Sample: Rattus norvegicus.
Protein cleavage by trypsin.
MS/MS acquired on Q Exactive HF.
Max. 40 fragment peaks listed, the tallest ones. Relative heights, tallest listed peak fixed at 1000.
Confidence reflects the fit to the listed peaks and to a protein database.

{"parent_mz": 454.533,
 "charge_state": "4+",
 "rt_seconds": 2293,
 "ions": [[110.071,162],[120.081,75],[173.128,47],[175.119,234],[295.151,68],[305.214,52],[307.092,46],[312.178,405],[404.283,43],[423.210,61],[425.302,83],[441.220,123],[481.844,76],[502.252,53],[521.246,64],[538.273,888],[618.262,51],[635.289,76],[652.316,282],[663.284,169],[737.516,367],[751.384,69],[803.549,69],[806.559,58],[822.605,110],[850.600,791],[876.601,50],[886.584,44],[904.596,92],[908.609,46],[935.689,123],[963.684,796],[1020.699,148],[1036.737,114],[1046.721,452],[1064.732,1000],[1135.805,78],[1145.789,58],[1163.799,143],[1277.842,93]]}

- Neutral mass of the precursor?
  Neutral mass: 1814.103 Da; formula: (m/z − 1.00728) × 4.

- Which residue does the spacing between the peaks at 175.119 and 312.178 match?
  Delta = 137.059; match: histidine (H) (residue mass 137.059).

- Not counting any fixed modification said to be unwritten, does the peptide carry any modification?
  Yes. The peptide carries the following: a TMTpro tag on the N-terminus and a TMTpro tag on K1.

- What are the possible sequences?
  (+304.21)-K(+304.21)LLTVNPEHR - 99%

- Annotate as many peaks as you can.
  175.119 [y1], 312.178 [y2], 441.220 [y3], 538.273 [y4], 652.316 [y5], 751.384 [y6], 737.516 [b1], 850.600 [b2], 963.684 [b3], 1064.732 [b4], 1163.799 [b5], 1277.842 [b6], 295.151 [y2-NH3], 423.210 [y3-H2O], 521.246 [y4-NH3], 635.289 [y5-NH3], 1046.721 [b4-H2O], 1145.789 [b5-H2O], 822.605 [a2], 935.689 [a3], 1036.737 [a4], 1135.805 [a5], 110.071 [imm. H], 305.214 [tag ion]

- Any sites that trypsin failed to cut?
  1 altogether: after K1.